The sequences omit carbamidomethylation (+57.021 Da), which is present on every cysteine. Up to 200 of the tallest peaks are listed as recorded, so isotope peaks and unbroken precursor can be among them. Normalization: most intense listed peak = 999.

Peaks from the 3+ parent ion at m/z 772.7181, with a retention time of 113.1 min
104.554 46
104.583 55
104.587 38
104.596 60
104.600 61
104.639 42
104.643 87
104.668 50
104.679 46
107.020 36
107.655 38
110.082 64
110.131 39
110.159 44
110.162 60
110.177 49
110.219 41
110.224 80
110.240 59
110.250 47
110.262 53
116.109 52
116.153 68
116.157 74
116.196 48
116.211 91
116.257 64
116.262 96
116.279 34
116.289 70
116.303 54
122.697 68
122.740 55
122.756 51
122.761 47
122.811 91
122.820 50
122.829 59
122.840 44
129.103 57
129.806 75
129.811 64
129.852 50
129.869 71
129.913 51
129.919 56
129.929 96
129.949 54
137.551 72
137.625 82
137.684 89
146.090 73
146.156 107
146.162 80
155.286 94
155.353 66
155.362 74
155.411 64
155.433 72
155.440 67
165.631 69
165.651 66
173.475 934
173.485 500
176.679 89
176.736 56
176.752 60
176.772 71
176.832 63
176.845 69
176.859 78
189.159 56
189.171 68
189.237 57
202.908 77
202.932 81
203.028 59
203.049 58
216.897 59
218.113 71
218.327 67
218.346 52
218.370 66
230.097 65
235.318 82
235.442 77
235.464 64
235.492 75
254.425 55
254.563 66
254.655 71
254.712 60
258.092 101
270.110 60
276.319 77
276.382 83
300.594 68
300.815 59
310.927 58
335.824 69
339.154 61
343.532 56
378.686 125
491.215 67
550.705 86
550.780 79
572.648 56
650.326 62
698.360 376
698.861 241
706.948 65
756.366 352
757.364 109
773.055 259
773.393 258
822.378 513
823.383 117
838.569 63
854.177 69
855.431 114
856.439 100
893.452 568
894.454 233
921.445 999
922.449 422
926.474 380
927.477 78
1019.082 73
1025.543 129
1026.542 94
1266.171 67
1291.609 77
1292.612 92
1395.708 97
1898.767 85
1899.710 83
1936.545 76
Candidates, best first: {"RTYTEGGGVPCLVAVHQDATGK": 0.90}
Molecular formula: C98H158N30O33S; Theoretical neutral mass: 2315.1328 Da; Bonds covered: 6 of 21; From protein: Ketol-acid reductoisomerase (NADP(+)) (ilvC, Q72CA6); Protein's organism: Nitratidesulfovibrio vulgaris; Residues whose order the peaks leave open: R1-G8, P10-L12, H16-K22
Peak labels: y1-18 at 129.103 | y7^2 at 378.686 | y13^2 at 698.360 | y13^2 M+1 at 698.861 | y7 at 756.366 | y7 M+1 at 757.364 | b8 at 822.378 | b8 M+1 at 823.383 | y8 at 855.431 | y8 M+1 at 856.439 | a9 at 893.452 | a9 M+1 at 894.454 | b9 at 921.445 | b9 M+1 at 922.449 | y9 at 926.474 | y9 M+1 at 927.477 | y10 at 1025.543 | y10 M+1 at 1026.542 | b12 at 1291.609 | b12 M+1 at 1292.612 | y13 at 1395.708

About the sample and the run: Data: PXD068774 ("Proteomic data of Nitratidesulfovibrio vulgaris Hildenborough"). The sample was sourced from Nitratidesulfovibrio vulgaris str. Hildenborough. The sample: strain: Hildenborough DSM 644; material: whole cell pellet; treatment: no sulfamethoxazole; dose: 0 µM; medium: hydrogen, acetate, sulfate; time: day 31, late stationary phase; extract: tryptic digest of crude extract. Enzyme: trypsin. MS instrument: Orbitrap Fusion | fragmentation: HCD.